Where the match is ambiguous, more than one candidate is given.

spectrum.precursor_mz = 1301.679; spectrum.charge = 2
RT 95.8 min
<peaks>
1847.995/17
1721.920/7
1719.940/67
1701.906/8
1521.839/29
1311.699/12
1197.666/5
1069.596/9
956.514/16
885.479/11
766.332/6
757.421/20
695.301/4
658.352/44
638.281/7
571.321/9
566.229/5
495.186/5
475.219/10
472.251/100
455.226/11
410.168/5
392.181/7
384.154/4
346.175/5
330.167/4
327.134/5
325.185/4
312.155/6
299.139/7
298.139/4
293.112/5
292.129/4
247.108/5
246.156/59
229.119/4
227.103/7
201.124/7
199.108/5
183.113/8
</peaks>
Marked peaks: [(246.16, "y(2) +AR"), (472.25, "y(4) +PE"), (571.32, "y(5) +V"), (658.35, "y(6) +S"), (757.42, "y(7) +V"), (885.48, "y(8) +Q"), (956.51, "y(9) +A"), (1069.60, "y(10) +L"), (1197.67, "y(11) +Q"), (1311.70, "y(12) +N"), (1521.84, "y(14) +PI"), (1719.94, "y(16) +PT"), (1848.00, "y(18) +GA"), (201.12, "b(2) +VT"), (455.23, "y(4)-NH3"), (183.11, "b(2)-H2O"), (199.11, "int(PT)"), (227.10, "int(PE)"), (229.12, "int(VE)"), (292.13, "int(YGA)"), (293.11, "int(EY)"), (298.14, "int(PEA)"), (299.14, "int(YY-CO)"), (312.16, "int(TVE-H2O)"), (325.19, "int(PIN)"), (327.13, "int(YY)"), (330.17, "int(TVE)"), (384.15, "int(YYG)"), (392.18, "int(VEY)")]
Proposed peptide: VTVEYYGAPTPINQLAQVSVPEAR
Probability correct: 95%
Modified residues: none; Elemental formula: C117H184N30O37; Monoisotopic mass: 2601.3439 Da; Matched intensity: 88%; Bonds covered: 14 of 23; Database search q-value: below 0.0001; Source protein: Ribosome-recycling factor (frr, A0A0B6AGL3); Residues: 40-63; Protein's organism: Priestia megaterium; Observed mass: 2601.343 Da

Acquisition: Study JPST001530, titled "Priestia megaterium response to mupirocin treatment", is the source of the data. Sampled organism(s): Priestia megaterium NBRC 15308 = ATCC 14581. Sample details: strain: NBRC 15308 (ATCC 14581). Protein cleavage by trypsin. Instrument used: Q Exactive.